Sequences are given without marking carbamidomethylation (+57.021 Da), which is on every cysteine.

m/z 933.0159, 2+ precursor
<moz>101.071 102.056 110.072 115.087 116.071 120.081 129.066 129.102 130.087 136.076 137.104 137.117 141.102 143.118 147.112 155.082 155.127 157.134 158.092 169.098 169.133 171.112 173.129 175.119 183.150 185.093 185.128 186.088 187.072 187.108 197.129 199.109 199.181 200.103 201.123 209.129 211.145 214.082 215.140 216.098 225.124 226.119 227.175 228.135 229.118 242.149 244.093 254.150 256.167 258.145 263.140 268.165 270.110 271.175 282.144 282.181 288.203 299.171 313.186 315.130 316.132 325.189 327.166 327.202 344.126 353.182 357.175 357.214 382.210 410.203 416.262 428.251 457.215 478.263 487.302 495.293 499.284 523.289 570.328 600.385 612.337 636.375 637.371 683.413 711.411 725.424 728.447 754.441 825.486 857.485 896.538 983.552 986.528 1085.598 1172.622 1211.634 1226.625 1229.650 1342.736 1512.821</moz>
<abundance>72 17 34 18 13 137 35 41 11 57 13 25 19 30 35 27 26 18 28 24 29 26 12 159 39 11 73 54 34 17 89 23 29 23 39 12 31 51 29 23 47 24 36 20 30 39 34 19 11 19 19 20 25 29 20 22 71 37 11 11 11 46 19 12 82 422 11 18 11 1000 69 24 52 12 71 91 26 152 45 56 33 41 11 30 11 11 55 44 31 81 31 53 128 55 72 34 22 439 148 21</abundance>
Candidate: [Gln->pyro-Glu]-QIQGLIGSVEEQLAQLR - high
Precursor error: +6.3 ppm
Backbone bonds with an ion: 15 of 16
Observed mass: 1864.017 Da
Stretches of unproven order: Q1-I2
Peak labels: y(1) (175.119), y(2) (288.203), y(3) (416.262), y(4) (487.302), y(5) (600.385), y(6) (728.447), y(7) (857.485), y(8) (986.528), y(9) (1085.598), y(10) (1172.622), y(11) (1229.650), y(12) (1342.736), b(2) (225.124), b(3) (353.182), b(4) (410.203), b(5) (523.289), b(6) (636.375), y(1)-NH3 (158.092), y(2)-NH3 (271.175), y(6)-NH3 (711.411), y(11)-H2O (1211.634), a(2) (197.129), a(3) (325.189), a(4) (382.210), a(5) (495.293), internal GL-CO (143.118), internal LA-CO (157.134), internal SV-H2O (169.098), internal GL (171.112), internal LA (185.128), internal QG (186.088), internal SV (187.108), internal LI-CO (199.181), internal AQ (200.103), internal VE-CO (201.123), internal LI (227.175), internal VE (229.118), internal IQ (242.149), internal IGS (258.145), internal IQG (299.171), internal QLA (313.186), internal IGSV (357.214), immonium Q (101.071), immonium E (102.056)

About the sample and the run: The sample was prepared from Homo sapiens. Sample conditions: material: breast tumour tissue (FFPE) spiked with super-SILAC mix. Fragmentation used: HCD.